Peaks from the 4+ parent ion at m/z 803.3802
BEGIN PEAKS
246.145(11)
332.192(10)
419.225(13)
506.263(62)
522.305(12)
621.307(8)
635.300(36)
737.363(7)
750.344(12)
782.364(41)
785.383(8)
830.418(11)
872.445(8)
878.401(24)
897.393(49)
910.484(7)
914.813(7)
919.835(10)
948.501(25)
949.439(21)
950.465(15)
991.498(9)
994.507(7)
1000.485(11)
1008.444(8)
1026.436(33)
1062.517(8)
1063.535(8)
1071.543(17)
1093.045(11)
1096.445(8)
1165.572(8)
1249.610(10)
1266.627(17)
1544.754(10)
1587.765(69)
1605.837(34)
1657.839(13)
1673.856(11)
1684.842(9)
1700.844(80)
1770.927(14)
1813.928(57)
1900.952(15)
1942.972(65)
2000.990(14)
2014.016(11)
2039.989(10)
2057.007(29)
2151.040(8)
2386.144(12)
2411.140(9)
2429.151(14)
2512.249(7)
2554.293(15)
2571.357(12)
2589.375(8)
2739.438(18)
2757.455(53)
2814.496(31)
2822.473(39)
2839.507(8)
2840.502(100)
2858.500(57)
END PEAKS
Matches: {"MRLEK(+43.01)EIETYHNLLEGGQEDFESSGAGK": "70%", "(+43.01)-MRLEKEIETYHNLLEGGQEDFESSGAGK": "10%"}
Positional isomers that this scan does not fully resolve.
Annotation, taking the likeliest candidate:
  332.192 y4
  419.225 y5
  506.263 y6
  635.300 y7
  737.363 b11 2+
  782.364 y8
  785.383 b12-H2O 2+
  830.418 b6
  897.393 y9
  991.498 b16-H2O 2+
  1026.436 y10
  1093.045 b18 2+
  1587.765 b12
  1700.844 b13
  1813.928 b14
  1942.972 b15
  2039.989 b17-NH3
  2057.007 b17
  2411.140 b20-H2O
  2429.151 b20

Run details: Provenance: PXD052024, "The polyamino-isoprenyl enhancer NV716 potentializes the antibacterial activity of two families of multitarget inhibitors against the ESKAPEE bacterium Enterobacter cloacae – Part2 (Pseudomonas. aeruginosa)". In terms of species, the sample is from Pseudomonas aeruginosa BWHPSA046. Experimental condition: strain: PAO1; material: total cell lysate; extract: streptavidin enrichment of desthiobiotin-clicked proteins. enzyme=trypsin. Data were collected on Q Exactive Plus. Note that fragments of known charge are reported as if singly charged.